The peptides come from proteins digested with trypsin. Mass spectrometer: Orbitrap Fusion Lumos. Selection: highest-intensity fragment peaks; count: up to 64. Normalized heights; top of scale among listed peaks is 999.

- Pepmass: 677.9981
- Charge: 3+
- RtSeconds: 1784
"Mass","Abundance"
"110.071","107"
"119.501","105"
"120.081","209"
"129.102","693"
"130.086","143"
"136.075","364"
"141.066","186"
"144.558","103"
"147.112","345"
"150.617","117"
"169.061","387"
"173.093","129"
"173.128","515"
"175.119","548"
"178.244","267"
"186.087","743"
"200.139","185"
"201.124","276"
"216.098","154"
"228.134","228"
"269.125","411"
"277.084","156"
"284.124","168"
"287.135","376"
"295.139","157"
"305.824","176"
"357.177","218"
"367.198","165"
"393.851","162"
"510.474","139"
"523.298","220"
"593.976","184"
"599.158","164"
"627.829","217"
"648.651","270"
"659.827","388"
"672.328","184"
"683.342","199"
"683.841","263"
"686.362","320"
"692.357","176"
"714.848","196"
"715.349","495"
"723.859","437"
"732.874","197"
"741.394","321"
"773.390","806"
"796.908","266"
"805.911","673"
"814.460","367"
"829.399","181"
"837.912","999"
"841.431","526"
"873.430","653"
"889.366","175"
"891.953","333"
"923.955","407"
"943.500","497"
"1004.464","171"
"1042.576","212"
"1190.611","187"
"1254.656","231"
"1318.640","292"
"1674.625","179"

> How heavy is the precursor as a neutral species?
Neutral mass = 3 × (m/z − 1.00728) = 2030.972 Da.

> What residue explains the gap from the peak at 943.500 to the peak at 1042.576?
Measured gap 99.076 versus residue mass 99.068: a match to valine (V).

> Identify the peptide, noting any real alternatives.
ANTAEVQEM[Oxidation]VEKYYGKR
Confidence: 0.99

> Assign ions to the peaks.
136.075 -> imm. Y; 169.061 -> b_2-NH3; 173.093 -> internal-TA; 175.119 -> y_1; 186.087 -> b_2; 200.139 -> internal-VQ-CO; 216.098 -> internal-NT; 228.134 -> internal-VQ; 269.125 -> b_3-H2O; 277.084 -> internal-EM[Oxidation]; 287.135 -> b_3; 357.177 -> internal-EVQ; 523.298 -> y_4; 627.829 -> y_10-CH4SO²⁺; 659.827 -> y_10²⁺; 672.328 -> prec-NH3³⁺; 686.362 -> y_5; 714.848 -> y_11-H2O²⁺; 715.349 -> y_11-NH3²⁺; 723.859 -> y_11²⁺; 741.394 -> y_12-CH4SO²⁺; 773.390 -> y_12²⁺; 805.911 -> y_13-CH4SO²⁺; 814.460 -> y_6; 829.399 -> y_13-NH3²⁺; 837.912 -> y_13²⁺; 841.431 -> y_14-CH4SO²⁺; 873.430 -> y_14²⁺; 891.953 -> y_15-CH4SO²⁺; 923.955 -> y_15²⁺; 943.500 -> y_7; 1042.576 -> y_8; 1254.656 -> y_10-CH4SO; 1318.640 -> y_10

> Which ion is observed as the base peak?
The ion at m/z 837.912 is y_13²⁺, corresponding to the last 13 residues (EVQEMVEKYYGKR), charge 2+.